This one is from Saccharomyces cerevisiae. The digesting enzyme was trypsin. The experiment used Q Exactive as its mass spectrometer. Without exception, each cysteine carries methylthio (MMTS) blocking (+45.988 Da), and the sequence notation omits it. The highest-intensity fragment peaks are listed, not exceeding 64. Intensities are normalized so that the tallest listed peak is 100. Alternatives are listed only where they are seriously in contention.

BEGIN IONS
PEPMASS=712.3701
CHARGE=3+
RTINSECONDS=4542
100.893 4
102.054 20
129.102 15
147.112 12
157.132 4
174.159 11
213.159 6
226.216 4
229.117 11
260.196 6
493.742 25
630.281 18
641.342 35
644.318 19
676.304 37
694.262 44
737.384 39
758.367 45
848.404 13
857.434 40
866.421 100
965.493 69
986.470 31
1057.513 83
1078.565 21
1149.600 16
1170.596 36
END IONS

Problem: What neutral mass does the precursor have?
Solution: The value is 2134.088 Da, the product of (m/z − 1.00728) and 3.

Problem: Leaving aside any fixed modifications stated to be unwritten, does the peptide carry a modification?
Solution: Negative.

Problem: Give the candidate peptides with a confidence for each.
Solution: {"KSDLEANVEALVEESNFLK": "almost certain"}

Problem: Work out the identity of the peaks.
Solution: 866.421 -> y7 | 1057.513 -> b10 | 965.493 -> y8 | 758.367 -> b7 | 857.434 -> b8 | 737.384 -> y6 | 1170.596 -> b11 | 986.470 -> b9 | 493.742 -> b9 2+ | 1078.565 -> y9 | 102.054 -> E immonium | 644.318 -> b6 | 1149.600 -> y10 | 129.102 -> y1-H2O | 848.404 -> y7-H2O | 147.112 -> y1 | 229.117 -> internal DL | 260.196 -> y2 | 213.159 -> internal LV

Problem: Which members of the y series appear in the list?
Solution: y1, y2, y6, y7, y8, y9 and y10.